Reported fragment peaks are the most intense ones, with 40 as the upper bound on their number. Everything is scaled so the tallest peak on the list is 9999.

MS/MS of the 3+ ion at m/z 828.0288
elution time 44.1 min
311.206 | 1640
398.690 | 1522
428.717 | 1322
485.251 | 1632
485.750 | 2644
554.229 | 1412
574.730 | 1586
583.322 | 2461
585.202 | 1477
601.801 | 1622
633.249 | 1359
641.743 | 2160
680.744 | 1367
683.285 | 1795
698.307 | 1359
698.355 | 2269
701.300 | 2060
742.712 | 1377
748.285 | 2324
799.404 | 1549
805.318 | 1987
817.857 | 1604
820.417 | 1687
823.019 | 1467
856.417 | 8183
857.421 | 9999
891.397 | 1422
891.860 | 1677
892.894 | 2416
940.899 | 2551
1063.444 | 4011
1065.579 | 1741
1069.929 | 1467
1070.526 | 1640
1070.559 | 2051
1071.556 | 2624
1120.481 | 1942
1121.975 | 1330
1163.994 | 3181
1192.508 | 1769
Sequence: VGSIDNDFC(cam)GTDMTIGTDSALHR [90%]
Modified residues: carbamidomethylation on C9
Molecular formula: C101H160N30O39S2
Precursor error: -10.3 ppm
Matched intensity: 35%
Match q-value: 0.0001
Termini: one end was not made by the enzyme
Order not fixed by the main ion series: V1-I4, D5-D7, C9-M13, S19-R23
Assignments:
y8	856.417
y19 2+	1063.444
y10 13C	1071.556
y5	583.322
y6	698.355
b7	701.300
y10	1070.559
y9 2+	485.251
y15 2+	817.857
y7	799.404
y16 2+	891.397
y8 2+	428.717

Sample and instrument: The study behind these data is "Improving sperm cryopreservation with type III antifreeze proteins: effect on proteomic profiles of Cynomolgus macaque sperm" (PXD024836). The sample: organism: Macaca fascicularis; material: sperm. Digestion of the proteins employed trypsin. Mass spectrometer used: timsTOF Pro.